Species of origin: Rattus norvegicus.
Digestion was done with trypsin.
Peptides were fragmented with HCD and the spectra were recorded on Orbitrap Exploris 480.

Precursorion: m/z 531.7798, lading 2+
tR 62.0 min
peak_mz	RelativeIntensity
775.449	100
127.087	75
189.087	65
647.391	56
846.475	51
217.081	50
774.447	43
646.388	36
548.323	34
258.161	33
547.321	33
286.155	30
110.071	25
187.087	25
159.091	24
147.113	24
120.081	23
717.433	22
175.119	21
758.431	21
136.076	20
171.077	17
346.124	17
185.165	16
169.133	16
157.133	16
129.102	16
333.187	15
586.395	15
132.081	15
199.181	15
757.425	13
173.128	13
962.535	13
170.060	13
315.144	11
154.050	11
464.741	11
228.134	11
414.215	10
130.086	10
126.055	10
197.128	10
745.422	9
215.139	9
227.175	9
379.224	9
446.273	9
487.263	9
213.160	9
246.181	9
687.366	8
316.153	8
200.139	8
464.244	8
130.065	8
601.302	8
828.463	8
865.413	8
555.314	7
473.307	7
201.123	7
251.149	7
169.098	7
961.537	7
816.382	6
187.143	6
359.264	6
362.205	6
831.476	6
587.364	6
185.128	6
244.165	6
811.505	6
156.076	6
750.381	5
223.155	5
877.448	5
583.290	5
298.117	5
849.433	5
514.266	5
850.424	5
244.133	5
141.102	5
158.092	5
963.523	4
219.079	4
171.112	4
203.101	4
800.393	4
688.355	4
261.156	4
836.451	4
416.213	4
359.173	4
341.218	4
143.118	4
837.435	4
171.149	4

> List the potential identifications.
* SEEMLNLVK, 0.99

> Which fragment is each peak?
mz,ion
147.113,y1
246.181,y2
359.264,y3
473.307,y4
586.395,y5
717.433,y6
846.475,y7
217.081,b2
346.124,b3
129.102,y1-H2O
130.086,y1-NH3
828.463,y7-H2O
189.087,a2

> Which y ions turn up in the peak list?
y1, y2, y3, y4, y5, y6 and y7.

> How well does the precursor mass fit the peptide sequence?
The calculated m/z equals 531.7786; accordingly, the error equals +2.2 ppm.

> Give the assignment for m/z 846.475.
mz=846.475; ion=y7; description=the last 7 residues (EMLNLVK), charge 1+

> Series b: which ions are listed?
b2 and b3.